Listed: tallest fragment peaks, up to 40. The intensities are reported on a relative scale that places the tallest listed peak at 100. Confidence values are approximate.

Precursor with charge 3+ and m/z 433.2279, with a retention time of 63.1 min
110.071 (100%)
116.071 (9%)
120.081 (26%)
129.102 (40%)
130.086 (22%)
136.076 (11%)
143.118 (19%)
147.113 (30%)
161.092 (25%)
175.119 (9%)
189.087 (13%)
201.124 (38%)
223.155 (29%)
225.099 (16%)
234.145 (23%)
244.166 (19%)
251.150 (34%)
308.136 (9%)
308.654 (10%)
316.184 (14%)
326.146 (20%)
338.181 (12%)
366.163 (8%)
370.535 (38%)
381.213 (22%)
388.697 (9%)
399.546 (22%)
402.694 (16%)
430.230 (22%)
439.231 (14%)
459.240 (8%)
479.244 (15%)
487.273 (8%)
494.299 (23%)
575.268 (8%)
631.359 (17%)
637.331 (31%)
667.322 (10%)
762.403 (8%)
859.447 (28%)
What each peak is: {"110.071": "immonium H", "120.081": "immonium F", "129.102": "y1-H2O", "130.086": "y1-NH3", "147.113": "y1", "161.092": "a2", "189.087": "b2", "223.155": "int. HL-CO", "225.099": "int. SH", "234.145": "y2", "251.150": "int. HL", "308.136": "b3-H2O", "316.184": "y5^2+", "326.146": "b3", "338.181": "int. SHL", "366.163": "int. PMH", "370.535": "y9^3+", "381.213": "y3", "399.546": "y10^3+", "402.694": "b7^2+", "430.230": "y7^2+", "439.231": "b4", "459.240": "b8^2+", "479.244": "int. HLPM", "494.299": "y4", "631.359": "y5", "667.322": "b6", "762.403": "y6", "859.447": "y7"}
Best match: TSHLPMHLFSK
How sure: very high
Mods: none
Molecular formula: C59H92N16O15S
Monoisotopic mass: 1296.6649 Da
Share of listed intensity explained: 80%
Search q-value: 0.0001
Precursor neutral mass: 1296.662 Da
Residues the ladder does not order: none

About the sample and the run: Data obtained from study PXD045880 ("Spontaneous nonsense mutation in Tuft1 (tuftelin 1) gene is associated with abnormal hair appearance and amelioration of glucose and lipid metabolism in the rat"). The sample material stems from Rattus norvegicus. Proteins were cut into peptides with trypsin. These are HCD spectra acquired on Orbitrap Exploris 480.